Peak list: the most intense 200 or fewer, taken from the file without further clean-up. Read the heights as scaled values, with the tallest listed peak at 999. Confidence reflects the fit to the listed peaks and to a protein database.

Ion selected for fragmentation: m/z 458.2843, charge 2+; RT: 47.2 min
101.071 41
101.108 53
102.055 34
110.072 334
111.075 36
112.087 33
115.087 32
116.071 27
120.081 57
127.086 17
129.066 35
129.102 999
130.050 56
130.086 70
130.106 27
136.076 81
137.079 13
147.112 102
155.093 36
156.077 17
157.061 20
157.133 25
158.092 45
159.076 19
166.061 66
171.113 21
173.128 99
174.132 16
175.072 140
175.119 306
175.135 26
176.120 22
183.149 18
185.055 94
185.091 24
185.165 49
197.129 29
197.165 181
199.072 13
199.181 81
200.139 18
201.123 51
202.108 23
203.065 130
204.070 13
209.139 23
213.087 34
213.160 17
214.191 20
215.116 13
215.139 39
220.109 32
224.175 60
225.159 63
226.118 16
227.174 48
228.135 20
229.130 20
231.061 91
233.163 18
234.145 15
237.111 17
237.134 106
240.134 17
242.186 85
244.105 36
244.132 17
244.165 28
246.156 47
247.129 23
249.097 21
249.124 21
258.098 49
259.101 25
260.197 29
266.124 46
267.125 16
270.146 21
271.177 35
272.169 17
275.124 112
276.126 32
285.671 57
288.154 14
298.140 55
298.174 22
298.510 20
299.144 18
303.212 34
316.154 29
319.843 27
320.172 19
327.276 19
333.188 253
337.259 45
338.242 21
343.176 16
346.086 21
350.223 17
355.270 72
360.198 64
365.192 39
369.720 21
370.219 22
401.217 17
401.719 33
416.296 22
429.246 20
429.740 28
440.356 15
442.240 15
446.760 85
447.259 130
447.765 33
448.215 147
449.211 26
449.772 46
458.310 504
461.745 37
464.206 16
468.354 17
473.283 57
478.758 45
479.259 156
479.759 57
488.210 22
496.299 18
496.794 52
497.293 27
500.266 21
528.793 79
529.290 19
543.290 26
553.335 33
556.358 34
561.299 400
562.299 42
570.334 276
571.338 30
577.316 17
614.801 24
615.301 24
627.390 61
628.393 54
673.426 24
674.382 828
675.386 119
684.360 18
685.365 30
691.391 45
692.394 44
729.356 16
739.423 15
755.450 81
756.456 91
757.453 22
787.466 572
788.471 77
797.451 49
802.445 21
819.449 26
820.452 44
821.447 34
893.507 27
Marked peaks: 175.12 is y1, 246.16 is y2, 333.19 is y3, 448.22 is y4, 561.30 is y5, 674.38 is y6, 787.47 is y7, 242.19 is b2, 355.27 is b3, 468.35 is b4, 158.09 is y1-NH3, 229.13 is y2-NH3, 543.29 is y5-H2O, 224.18 is b2-H2O, 225.16 is b2-NH3, 337.26 is b3-H2O, 338.24 is b3-NH3, 101.11 is a1, 214.19 is a2, 327.28 is a3, 440.36 is a4, 449.77 is parent-NH3²⁺, 112.09 is imm R-NH3, 176.12 is y1+i, 562.30 is y5+i, 675.39 is y6+i, 788.47 is y7+i
Best match: KLILDSAR
Reliability: secure
Not ruled out: nothing close
Modifications: none
Calculated mass: 914.5549 Da
Precursor error: -0.9 ppm
Matched intensity: 32%
Precursor neutral mass: 914.554 Da
Order taken from the database: none

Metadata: The sample was obtained from Mus musculus. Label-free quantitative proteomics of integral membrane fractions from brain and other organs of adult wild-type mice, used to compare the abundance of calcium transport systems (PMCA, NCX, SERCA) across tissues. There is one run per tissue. Sample conditions: genotype: wild type; material: spleen; extract: integral membrane fraction (carbonate-extracted); time: adult. Enzyme: trypsin.